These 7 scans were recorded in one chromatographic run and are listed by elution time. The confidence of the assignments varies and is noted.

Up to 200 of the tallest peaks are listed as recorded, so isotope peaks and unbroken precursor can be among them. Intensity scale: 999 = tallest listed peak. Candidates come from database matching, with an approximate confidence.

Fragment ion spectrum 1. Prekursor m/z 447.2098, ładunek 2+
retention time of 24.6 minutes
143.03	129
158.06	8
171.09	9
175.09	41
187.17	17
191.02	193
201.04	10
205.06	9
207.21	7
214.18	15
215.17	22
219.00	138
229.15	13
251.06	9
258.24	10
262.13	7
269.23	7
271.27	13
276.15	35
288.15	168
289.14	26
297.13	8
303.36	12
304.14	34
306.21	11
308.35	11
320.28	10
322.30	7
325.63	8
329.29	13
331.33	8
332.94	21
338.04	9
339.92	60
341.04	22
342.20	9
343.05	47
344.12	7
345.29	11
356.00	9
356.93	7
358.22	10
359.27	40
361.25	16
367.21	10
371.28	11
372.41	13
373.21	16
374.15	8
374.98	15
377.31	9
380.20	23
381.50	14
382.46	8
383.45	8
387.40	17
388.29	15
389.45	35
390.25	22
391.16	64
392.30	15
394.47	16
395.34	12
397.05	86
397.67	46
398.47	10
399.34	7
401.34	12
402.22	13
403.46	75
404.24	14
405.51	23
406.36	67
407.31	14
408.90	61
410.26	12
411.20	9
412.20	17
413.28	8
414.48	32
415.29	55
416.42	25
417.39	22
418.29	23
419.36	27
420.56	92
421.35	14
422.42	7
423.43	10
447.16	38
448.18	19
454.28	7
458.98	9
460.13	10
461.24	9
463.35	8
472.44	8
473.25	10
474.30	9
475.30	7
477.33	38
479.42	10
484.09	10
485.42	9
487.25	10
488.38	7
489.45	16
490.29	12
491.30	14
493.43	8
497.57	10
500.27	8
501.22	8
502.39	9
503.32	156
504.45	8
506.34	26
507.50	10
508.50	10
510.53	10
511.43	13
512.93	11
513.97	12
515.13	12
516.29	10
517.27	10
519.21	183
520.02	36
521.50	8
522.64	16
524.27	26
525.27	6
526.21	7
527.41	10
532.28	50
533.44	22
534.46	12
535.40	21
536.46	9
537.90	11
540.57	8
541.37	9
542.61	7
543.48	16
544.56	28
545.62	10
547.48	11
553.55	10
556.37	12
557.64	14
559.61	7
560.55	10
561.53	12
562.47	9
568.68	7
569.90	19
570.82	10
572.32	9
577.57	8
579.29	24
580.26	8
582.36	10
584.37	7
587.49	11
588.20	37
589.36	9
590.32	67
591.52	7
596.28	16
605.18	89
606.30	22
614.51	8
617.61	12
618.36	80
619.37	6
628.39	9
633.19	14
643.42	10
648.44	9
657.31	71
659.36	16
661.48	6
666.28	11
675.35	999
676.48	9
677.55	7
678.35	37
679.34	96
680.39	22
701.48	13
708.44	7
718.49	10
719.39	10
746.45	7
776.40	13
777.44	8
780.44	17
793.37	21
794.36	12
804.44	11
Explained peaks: 175.09 y1; 288.15 y2; 359.27 y3; 503.32 y5; 618.36 y6; 675.35 y7; 219.00 b2; 276.15 b3; 391.16 b4; 657.31 y7-H2O; 588.20 b7-H2O; 191.02 a2; 392.30 b4 M+1; 504.45 y5 M+1; 589.36 b7-H2O M+1; 619.37 y6 M+1; 676.48 y7 M+1
Candidate peptides:
1. SMGDGSALR (99%)

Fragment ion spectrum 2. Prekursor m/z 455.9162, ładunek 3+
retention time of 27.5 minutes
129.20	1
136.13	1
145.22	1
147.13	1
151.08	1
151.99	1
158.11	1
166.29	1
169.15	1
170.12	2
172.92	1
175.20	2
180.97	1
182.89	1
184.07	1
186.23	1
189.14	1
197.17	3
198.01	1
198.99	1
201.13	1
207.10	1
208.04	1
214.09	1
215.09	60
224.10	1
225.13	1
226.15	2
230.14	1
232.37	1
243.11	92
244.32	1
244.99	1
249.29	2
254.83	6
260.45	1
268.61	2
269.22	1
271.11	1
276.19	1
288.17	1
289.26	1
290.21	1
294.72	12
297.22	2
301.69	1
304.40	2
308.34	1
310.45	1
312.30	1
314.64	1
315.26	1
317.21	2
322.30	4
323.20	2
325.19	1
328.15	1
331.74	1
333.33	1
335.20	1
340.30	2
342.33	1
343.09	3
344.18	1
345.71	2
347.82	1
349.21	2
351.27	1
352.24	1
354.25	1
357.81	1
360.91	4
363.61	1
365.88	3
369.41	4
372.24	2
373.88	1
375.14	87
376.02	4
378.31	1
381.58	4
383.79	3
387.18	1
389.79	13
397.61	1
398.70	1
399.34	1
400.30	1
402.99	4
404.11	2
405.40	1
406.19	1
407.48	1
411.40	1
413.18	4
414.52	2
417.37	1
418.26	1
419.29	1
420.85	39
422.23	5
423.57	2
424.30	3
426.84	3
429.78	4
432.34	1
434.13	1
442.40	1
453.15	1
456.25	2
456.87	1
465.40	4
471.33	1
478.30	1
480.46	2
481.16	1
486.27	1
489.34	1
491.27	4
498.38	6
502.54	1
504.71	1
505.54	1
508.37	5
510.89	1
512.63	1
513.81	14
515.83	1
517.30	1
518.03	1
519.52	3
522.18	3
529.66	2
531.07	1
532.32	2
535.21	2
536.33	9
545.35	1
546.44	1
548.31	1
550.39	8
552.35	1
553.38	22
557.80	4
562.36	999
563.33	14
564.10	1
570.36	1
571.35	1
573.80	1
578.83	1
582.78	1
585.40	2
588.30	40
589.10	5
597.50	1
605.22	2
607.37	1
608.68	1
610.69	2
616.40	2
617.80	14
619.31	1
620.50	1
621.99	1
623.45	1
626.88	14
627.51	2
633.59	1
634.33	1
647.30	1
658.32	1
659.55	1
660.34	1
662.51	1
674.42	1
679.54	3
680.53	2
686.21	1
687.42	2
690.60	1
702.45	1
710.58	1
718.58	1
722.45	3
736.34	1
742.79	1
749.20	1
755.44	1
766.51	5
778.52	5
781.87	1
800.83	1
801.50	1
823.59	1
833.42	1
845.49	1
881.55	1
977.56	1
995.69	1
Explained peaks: 588.30 y5; 562.36 y10++; 375.14 y10+++; 243.11 b2; 553.38 y10-H2O++; 215.09 a2; 589.10 y5 M+1
Candidate peptides:
1. IEPPKNVPSQEK (90%)

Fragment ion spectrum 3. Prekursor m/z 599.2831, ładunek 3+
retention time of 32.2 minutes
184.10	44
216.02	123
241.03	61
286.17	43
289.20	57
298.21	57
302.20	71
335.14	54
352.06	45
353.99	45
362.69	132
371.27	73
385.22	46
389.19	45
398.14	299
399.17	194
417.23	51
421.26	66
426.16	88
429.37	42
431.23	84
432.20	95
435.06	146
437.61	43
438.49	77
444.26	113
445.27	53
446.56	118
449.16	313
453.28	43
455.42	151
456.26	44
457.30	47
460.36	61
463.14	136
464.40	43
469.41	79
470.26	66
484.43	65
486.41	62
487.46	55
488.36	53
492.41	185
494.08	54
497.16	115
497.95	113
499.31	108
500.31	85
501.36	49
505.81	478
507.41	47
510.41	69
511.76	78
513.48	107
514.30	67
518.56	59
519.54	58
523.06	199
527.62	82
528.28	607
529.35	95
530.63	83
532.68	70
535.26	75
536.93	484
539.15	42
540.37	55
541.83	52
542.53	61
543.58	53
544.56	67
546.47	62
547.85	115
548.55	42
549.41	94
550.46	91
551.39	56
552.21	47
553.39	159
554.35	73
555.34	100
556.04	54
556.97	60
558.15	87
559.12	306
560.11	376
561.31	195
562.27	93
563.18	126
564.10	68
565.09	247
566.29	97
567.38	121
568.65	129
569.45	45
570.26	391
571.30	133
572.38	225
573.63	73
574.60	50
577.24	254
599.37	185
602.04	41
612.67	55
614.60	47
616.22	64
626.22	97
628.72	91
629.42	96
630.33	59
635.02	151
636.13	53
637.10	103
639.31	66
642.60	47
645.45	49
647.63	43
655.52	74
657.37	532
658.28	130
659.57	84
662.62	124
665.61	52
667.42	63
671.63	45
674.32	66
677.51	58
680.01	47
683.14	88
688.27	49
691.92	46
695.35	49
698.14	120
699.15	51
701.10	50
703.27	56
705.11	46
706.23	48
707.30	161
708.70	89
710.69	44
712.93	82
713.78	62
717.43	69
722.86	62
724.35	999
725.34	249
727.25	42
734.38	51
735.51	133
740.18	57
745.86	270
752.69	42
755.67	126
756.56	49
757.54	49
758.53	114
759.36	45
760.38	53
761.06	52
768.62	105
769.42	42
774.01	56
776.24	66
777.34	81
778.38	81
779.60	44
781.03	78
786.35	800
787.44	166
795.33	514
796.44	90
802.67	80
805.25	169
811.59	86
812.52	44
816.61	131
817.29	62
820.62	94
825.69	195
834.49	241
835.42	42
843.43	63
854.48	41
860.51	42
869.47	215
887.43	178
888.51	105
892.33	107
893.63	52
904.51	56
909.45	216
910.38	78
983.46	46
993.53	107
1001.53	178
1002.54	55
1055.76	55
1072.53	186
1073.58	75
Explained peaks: 463.14 y3; 577.24 y4; 724.35 y5; 795.33 y6; 909.45 y7; 455.42 y7++; 505.81 y8++; 570.26 y9++; 635.02 y10++; 820.62 y13++; 528.28 b4; 657.37 b5; 786.35 b6; 887.43 b7; 444.26 b7++; 1001.53 b8; 1072.53 b9; 536.93 b9++; 707.30 y5-NH3; 777.34 y6-H2O; 778.38 y6-NH3; 371.27 a3; 529.35 b4 M+1; 658.28 b5 M+1; 725.34 y5 M+1; 787.44 b6 M+1; 796.44 y6 M+1; 888.51 b7 M+1; 910.38 y7 M+1; 1002.54 b8 M+1; 1073.58 b9 M+1
Candidate peptides:
1. RELEEETNAFNC(+57.02)RK (99%)

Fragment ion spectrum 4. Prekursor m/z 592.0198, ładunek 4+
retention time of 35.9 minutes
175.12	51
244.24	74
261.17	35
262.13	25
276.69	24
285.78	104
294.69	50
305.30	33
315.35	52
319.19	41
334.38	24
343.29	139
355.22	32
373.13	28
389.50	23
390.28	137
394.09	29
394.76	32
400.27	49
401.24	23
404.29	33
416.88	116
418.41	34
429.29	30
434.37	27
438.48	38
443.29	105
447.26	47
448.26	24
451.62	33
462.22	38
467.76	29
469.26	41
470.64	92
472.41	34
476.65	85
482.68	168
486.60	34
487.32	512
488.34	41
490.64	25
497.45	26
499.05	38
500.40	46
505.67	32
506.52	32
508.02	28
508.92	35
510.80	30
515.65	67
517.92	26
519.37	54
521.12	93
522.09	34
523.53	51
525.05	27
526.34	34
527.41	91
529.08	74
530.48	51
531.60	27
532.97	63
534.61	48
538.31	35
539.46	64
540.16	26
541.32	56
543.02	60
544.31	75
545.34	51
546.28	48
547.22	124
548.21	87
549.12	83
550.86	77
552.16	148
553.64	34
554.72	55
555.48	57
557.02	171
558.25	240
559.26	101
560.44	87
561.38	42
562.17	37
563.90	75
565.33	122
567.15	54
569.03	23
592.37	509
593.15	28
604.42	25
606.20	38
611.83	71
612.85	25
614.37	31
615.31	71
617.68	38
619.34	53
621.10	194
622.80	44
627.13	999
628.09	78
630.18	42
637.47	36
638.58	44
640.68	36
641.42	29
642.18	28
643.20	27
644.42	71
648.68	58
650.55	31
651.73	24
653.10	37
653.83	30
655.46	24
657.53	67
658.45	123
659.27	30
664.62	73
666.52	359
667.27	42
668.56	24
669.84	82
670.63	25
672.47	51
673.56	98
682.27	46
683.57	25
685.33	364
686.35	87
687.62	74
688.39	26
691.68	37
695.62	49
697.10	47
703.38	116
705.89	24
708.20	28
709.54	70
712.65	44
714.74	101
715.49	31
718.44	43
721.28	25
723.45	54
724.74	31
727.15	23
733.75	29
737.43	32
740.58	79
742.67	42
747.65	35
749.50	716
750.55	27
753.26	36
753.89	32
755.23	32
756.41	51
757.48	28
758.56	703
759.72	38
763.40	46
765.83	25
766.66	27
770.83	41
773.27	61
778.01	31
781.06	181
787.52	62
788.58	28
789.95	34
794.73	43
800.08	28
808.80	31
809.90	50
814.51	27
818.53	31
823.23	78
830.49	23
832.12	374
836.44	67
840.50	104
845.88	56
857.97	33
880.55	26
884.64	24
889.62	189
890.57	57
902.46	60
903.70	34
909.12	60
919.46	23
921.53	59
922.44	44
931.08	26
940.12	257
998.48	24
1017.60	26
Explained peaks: 390.28 y3; 487.32 y4; 703.38 y6; 658.45 b6; 558.25 b10++; 666.52 b12++; 714.74 b13++; 758.56 b14++; 832.12 b15++; 889.62 b16++; 685.33 y6-H2O; 781.06 y14-H2O++; 749.50 b14-H2O++; 659.27 b6 M+1; 686.35 y6-H2O M+1
Candidate peptides:
1. ERDSGLEDGRESPSFDTPSQR (99%)

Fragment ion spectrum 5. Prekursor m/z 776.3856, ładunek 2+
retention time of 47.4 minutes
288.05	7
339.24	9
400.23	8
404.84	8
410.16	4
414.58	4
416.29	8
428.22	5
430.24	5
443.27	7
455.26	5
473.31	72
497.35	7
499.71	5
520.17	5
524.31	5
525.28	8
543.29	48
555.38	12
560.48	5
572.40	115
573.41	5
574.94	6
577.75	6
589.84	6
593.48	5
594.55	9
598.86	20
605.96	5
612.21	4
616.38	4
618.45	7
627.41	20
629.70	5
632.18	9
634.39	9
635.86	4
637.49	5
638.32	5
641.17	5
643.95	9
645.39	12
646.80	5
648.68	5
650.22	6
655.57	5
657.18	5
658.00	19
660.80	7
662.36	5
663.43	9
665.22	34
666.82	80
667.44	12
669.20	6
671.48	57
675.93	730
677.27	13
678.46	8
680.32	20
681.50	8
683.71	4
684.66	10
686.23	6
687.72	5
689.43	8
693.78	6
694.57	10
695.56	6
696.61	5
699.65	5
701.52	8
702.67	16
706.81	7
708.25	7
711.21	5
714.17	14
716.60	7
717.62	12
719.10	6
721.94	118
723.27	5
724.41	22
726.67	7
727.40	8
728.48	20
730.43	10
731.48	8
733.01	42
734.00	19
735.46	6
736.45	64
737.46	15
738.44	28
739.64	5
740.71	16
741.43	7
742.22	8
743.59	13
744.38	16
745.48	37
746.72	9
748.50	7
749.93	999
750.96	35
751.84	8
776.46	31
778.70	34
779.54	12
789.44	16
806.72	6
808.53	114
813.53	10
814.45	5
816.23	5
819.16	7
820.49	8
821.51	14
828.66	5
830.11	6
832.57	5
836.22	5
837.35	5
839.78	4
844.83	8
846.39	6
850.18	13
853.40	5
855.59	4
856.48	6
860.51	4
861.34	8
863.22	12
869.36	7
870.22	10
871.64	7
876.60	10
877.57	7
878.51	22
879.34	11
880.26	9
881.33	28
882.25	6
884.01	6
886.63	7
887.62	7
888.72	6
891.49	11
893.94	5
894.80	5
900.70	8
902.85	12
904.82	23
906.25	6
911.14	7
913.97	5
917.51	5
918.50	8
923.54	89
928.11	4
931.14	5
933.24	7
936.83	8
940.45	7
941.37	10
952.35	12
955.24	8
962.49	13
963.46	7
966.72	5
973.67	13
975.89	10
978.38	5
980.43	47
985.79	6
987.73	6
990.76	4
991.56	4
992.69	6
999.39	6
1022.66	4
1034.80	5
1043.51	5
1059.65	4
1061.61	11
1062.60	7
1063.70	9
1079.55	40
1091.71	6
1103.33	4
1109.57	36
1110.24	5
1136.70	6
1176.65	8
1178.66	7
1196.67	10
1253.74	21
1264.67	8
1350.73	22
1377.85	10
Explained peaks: 473.31 y4; 572.40 y5; 671.48 y6; 808.53 y7; 923.54 y8; 1109.57 y9; 598.86 y10++; 1253.74 y11; 1350.73 y12; 675.93 y12++; 733.01 y13++; 881.33 b8; 980.43 b9; 1079.55 b10; 666.82 y12-H2O++; 573.41 y5 M+1; 882.25 b8 M+1
Candidate peptides:
1. SNPGSWDHVVGQIR (99%)

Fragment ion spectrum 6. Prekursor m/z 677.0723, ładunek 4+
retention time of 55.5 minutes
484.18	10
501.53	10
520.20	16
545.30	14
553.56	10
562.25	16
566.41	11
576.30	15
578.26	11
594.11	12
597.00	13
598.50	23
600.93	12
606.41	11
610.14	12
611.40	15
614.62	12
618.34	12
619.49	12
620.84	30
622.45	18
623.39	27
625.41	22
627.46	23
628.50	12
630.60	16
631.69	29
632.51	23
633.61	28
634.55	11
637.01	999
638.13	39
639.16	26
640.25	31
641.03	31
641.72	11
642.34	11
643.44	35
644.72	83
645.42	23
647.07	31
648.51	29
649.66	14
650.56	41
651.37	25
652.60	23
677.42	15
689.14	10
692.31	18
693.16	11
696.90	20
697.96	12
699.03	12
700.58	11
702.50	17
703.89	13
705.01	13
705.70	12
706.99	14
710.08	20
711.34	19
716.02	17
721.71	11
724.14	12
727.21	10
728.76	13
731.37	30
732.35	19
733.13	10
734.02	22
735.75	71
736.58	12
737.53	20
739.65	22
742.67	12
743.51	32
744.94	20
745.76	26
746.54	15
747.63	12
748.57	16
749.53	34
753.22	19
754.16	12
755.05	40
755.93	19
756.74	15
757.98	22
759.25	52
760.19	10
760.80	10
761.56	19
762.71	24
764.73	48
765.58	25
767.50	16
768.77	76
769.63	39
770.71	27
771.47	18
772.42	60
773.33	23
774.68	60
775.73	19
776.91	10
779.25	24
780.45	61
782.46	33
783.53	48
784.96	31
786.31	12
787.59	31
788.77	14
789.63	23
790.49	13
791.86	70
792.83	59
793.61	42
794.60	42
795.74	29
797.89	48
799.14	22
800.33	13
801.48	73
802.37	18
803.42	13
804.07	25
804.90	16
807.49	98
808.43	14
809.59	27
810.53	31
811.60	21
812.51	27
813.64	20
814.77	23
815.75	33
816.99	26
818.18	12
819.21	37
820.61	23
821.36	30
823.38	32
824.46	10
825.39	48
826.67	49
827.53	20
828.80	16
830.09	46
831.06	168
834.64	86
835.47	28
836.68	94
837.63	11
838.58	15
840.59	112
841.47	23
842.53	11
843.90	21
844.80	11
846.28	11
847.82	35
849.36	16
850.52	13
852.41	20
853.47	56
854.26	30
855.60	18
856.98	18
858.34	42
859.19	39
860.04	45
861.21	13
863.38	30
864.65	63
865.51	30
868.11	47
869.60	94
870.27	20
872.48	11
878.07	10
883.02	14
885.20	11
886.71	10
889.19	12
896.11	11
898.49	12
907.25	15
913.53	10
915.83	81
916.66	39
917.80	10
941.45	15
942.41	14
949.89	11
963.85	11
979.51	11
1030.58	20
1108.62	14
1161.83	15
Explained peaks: no assignments
Candidate peptides: no confident match

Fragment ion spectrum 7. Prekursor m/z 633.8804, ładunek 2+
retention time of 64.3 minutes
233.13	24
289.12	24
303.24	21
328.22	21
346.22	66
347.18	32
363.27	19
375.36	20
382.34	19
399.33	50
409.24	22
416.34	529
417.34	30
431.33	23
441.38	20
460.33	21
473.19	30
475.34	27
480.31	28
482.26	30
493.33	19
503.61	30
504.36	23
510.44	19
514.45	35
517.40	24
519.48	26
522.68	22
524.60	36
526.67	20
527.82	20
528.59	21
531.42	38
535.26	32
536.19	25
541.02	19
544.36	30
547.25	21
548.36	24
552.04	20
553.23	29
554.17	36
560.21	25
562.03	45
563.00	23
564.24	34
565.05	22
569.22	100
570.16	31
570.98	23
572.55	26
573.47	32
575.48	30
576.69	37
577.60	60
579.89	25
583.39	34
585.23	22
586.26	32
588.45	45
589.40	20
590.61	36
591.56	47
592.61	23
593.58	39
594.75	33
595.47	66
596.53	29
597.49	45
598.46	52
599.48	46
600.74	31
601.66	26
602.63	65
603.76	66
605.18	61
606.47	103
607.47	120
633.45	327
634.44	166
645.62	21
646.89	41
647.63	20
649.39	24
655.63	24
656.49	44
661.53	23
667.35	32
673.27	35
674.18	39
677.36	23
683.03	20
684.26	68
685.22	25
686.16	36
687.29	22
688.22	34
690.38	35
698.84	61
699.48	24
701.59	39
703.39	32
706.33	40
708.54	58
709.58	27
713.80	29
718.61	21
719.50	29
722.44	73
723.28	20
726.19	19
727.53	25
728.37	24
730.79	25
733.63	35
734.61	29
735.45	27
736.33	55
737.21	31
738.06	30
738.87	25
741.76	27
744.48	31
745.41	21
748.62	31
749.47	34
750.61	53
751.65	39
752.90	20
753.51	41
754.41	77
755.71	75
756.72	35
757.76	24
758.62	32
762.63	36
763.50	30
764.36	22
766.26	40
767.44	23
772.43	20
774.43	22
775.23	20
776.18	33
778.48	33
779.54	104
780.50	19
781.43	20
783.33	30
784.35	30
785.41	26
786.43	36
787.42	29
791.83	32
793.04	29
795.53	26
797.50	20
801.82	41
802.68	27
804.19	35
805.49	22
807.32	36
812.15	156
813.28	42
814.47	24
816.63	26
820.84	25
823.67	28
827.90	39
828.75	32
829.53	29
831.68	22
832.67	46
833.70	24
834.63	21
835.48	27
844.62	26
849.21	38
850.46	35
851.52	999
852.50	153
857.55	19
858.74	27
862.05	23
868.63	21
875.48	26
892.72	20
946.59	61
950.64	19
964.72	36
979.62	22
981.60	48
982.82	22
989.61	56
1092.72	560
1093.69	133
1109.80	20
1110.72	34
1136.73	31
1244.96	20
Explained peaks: no assignments
Candidate peptides: none found

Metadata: Organisms in this study: Mus musculus and Rattus norvegicus. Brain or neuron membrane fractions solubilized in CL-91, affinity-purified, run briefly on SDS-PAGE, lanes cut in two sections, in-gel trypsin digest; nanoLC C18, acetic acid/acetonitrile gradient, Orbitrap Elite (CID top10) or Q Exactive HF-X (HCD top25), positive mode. The protein sample was treated with trypsin for digestion. Fragmentation = CID. Low-resolution MS/MS; allow 0.5 m/z on fragment masses.